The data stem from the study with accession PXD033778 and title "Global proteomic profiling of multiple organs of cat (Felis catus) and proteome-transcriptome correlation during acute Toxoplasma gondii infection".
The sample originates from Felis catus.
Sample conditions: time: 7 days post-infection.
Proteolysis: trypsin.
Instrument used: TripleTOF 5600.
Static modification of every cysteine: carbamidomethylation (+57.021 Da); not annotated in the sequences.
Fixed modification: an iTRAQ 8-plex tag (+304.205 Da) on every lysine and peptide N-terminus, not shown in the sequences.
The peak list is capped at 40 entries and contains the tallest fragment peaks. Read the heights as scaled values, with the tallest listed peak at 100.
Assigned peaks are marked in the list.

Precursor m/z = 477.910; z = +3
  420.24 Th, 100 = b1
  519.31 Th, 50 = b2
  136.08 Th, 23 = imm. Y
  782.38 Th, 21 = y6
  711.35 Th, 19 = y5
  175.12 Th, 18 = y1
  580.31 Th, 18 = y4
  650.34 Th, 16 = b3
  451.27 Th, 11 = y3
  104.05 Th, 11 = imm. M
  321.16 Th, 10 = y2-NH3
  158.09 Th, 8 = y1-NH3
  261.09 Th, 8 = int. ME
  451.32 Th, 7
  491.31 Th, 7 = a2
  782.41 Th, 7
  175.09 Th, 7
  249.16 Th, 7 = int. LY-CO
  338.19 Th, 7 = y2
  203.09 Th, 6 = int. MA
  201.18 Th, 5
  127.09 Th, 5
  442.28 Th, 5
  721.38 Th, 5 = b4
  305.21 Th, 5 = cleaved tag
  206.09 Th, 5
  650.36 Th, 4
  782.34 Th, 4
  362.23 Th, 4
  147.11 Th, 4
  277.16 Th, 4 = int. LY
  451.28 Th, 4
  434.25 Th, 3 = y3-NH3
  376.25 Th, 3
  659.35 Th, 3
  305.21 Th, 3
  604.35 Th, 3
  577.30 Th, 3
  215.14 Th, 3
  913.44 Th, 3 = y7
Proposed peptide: DVMAMELYR
Posterior probability: 99%
Explained intensity: 82%
Protein match: Ring finger protein 213 (RNF213, A0ABI7Z923)
Order not fixed by the main ion series: none